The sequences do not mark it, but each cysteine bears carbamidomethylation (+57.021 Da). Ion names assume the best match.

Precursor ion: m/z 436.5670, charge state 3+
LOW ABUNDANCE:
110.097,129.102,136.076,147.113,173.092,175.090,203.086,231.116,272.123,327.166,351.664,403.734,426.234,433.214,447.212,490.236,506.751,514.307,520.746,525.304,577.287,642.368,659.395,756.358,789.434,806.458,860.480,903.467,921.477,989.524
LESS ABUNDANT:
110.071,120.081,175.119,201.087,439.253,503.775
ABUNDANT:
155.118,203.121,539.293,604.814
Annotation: y1 +R = 175.119, y5 = 659.395, y6 +F = 806.458, y6(2+) = 403.734, y7(2+) +A = 439.253, y8(2+) +E = 503.775, y9(2+) +A = 539.293, y10(2+) +M = 604.814, b2 +VM = 231.116, y4-NH3 = 514.307, y5-NH3 = 642.368, y6-NH3 = 789.434, y7-NH3 = 860.480, y8-NH3 = 989.524, a2 = 203.121, int AE-CO = 173.092, int MA-CO = 175.090, int AE = 201.087, int MA = 203.086, int AEA = 272.123, imm(F) = 120.081
Candidate: VMAEAFQSLRR
Assignment confidence: confident
PTMs: none | Molecular formula: C56H94N18O16S | Mass error: -1.8 ppm | Matched intensity: 71% | Residues the ladder does not order: Q7-R10

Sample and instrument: Species in the dataset: Homo sapiens and Mus musculus. Conditions of this sample: strain: C57BL/6; material: cerebellum; genotype: Sacs knockout; extract: whole tissue lysate (8 M urea); method: Orbitrap Exploris 480. Digestion of the proteins employed trypsin. Ions fragmented via HCD.